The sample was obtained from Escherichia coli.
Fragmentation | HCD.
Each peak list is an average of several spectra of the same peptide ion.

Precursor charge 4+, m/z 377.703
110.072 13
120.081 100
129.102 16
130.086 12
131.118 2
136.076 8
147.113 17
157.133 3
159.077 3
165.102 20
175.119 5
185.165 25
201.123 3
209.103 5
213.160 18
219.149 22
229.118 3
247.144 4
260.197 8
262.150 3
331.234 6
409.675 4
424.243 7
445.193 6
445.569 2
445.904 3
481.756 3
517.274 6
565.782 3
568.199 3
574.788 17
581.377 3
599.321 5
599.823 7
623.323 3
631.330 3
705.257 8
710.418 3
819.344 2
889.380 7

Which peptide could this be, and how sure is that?
FVIDADHEHIAIK
Probability correct: 0.99

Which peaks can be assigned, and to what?
m/z 120.081: imm(F)
m/z 185.165: int. VI-CO
m/z 219.149: a2
m/z 213.160: int. VI
m/z 147.113: y1
m/z 574.788: y10++
m/z 129.102: y1-H2O
m/z 110.072: imm(H)
m/z 130.086: y1-NH3
m/z 260.197: y2
m/z 424.243: y7++
m/z 331.234: y3
m/z 517.274: y9++
m/z 247.144: b2
m/z 201.123: int. ID-CO
m/z 229.118: int. ID
m/z 481.756: y8++
m/z 710.418: y6
m/z 581.377: y5
m/z 631.330: y11++
m/z 565.782: y10-H2O++

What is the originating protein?
Small ribosomal subunit protein uS2 (rpsB, P0A7V0), residues 162 to 174.

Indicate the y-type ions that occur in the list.
y1, y2, y3, y5, y6, y7, y8, y9, y10 and y11.

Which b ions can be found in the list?
b2.